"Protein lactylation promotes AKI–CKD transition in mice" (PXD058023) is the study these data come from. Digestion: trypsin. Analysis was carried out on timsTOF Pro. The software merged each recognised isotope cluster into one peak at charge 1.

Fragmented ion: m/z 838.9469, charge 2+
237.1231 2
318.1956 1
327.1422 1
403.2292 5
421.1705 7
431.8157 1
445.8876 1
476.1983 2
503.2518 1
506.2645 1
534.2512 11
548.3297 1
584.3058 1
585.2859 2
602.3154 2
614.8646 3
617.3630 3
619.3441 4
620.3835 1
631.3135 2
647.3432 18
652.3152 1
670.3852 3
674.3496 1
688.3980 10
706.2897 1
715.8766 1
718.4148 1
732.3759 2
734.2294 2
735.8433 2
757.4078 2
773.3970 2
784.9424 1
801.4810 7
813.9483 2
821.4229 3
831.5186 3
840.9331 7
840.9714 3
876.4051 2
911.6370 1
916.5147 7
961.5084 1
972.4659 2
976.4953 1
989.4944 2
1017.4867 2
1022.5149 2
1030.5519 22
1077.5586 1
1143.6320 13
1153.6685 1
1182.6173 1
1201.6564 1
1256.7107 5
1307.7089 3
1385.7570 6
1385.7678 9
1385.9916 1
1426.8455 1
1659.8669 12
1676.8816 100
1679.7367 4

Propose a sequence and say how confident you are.
YQELINDIAK(+86.04)DIR 0.90

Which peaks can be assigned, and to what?
* 403.2292 = y3
* 617.3630 = y4
* 688.3980 = y5
* 801.4810 = y6
* 916.5147 = y7
* 1030.5519 = y8
* 1143.6320 = y9
* 1256.7107 = y10
* 1385.7678 = y11
* 757.4078 = y12++
* 421.1705 = b3
* 534.2512 = b4
* 647.3432 = b5
* 876.4051 = b7
* 989.4944 = b8
* 670.3852 = y5-H2O
* 972.4659 = b8-NH3
* 619.3441 = a5
* 1676.8816 = parent

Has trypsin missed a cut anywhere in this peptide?
None were missed.